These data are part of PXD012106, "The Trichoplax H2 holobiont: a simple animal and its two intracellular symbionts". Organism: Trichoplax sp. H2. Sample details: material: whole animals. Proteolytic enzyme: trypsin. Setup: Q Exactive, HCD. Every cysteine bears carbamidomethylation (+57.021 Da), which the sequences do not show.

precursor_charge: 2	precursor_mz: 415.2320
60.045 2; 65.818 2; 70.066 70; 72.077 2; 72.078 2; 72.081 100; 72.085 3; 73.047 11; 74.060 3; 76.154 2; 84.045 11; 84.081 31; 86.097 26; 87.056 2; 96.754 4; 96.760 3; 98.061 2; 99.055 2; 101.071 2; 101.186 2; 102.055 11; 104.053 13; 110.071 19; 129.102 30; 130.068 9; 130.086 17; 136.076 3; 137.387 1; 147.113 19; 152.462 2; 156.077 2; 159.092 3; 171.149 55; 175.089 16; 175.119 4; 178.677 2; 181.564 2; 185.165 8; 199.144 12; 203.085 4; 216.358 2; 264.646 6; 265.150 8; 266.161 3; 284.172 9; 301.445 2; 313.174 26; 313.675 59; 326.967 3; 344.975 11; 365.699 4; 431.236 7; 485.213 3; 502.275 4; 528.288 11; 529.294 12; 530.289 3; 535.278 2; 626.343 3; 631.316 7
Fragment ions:
Imm-V: 72.08
a2: 171.15
Imm-K-17: 84.08
y1-18: 129.10
y1: 147.11
Imm-H: 110.07
y1-17: 130.09
b2: 199.14
b5-18: 528.29
Imm-E-18: 84.05
Imm-E: 102.06
y2: 284.17
y5: 631.32
y3: 431.24
y4: 502.28
y6^2: 365.70
y2-18: 266.16
int(EAFH): 485.21
Potential peptides:
* VVEAFHK (near certain, 99%)
Calculated mass: 828.4494 Da
Share of listed intensity explained: 51%
Cleavages seen: 6 of 6
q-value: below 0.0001
From protein: Enhancer of mRNA-decapping protein 4 WD40 repeat region domain-containing protein (TRIADDRAFT_59925, B3S6T8)
Location: 1006-1012
Observed mass: 828.449 Da
Order not shown by the fragments: none